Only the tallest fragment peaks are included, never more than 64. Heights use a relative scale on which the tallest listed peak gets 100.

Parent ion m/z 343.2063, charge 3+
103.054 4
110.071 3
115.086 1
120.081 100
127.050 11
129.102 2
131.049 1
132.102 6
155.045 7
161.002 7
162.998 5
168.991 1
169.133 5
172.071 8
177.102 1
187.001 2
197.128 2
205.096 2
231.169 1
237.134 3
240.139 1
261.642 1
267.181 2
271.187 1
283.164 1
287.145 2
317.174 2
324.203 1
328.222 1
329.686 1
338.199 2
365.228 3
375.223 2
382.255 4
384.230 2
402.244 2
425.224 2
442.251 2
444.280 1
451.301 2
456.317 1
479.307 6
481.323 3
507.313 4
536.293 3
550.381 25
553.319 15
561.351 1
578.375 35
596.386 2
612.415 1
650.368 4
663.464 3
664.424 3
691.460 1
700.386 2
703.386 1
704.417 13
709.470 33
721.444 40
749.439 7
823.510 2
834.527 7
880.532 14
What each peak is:
* 132.10 = y1
* 231.17 = y2
* 328.22 = y3
* 456.32 = y4
* 612.42 = y5
* 709.47 = y6
* 823.51 = y7
* 880.53 = y8
* 205.10 = b2
* 700.39 = b6
* 177.10 = a2
* 382.26 = int PRK
* 425.22 = int GNPR
* 479.31 = int PRKP
* 481.32 = int RKPV
* 578.38 = int PRKPV
* 120.08 = imm. F
Match: FGNPRKPVL
Confidence in the match: 0.99
Chemical formula: C48H78N14O11
Monoisotopic mass: 1026.5974 Da
Precursor error: -0.4 ppm
Backbone bonds with an ion: 8 of 8
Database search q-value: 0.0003
Source protein: Small ribosomal subunit protein mS37 (CHCHD1, Q96BP2)
Precursor neutral mass: 1026.597 Da

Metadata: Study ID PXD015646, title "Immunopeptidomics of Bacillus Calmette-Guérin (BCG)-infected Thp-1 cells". A protease was not used on the sample before the peptides were measured. Spectra from Orbitrap Fusion Lumos.